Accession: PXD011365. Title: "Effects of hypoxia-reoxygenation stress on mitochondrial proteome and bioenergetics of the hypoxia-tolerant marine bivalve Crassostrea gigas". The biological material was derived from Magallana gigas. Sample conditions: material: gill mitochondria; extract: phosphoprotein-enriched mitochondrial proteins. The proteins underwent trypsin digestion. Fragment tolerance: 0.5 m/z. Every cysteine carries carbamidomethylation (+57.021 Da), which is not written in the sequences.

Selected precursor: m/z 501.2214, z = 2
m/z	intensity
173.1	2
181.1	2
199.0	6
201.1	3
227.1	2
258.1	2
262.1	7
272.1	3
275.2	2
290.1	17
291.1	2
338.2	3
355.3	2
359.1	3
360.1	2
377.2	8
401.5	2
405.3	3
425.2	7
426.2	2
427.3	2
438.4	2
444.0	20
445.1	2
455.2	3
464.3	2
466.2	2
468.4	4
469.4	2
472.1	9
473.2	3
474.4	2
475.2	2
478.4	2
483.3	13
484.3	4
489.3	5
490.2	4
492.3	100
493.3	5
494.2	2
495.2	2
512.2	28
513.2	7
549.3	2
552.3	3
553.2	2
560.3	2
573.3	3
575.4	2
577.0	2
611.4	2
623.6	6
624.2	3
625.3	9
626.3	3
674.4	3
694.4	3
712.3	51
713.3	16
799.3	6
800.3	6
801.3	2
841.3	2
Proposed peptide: CESLSSYR
Match confidence: 0.99
Formula: C40H64N12O16S
Calculated mass: 1000.4284 Da
Mass error: -0.1 ppm
Intensity explained: 66%
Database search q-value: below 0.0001
Neutral mass: 1000.428 Da
Residues whose order the peaks leave open: C1-E2, Y7-R8
Peak assignments:
173.1	2	unassigned
181.1	2	unassigned
199.0	6	unassigned
201.1	3	unassigned
227.1	2	unassigned
258.1	2	unassigned
262.1	7	a2
272.1	3	b2-H2O
275.2	2	unassigned
290.1	17	b2
291.1	2	unassigned
338.2	3	y2
355.3	2	unassigned
359.1	3	b3-H2O
360.1	2	unassigned
377.2	8	b3
401.5	2	unassigned
405.3	3	unassigned
425.2	7	y3
426.2	2	y3 iso1
427.3	2	unassigned
438.4	2	unassigned
444.0	20	unassigned
445.1	2	unassigned
455.2	3	unassigned
464.3	2	unassigned
466.2	2	unassigned
468.4	4	unassigned
469.4	2	unassigned
472.1	9	b4-H2O
473.2	3	b4-H2O iso1
474.4	2	unassigned
475.2	2	unassigned
478.4	2	unassigned
483.3	13	unassigned
484.3	4	unassigned
489.3	5	unassigned
490.2	4	unassigned
492.3	100	precursor-H2O 2+
493.3	5	unassigned
494.2	2	unassigned
495.2	2	unassigned
512.2	28	y4
513.2	7	y4 iso1
549.3	2	unassigned
552.3	3	unassigned
553.2	2	unassigned
560.3	2	unassigned
573.3	3	unassigned
575.4	2	unassigned
577.0	2	unassigned
611.4	2	unassigned
623.6	6	unassigned
624.2	3	unassigned
625.3	9	y5
626.3	3	y5 iso1
674.4	3	unassigned
694.4	3	y6-H2O
712.3	51	y6
713.3	16	y6 iso1
799.3	6	a7
800.3	6	unassigned
801.3	2	unassigned
841.3	2	unassigned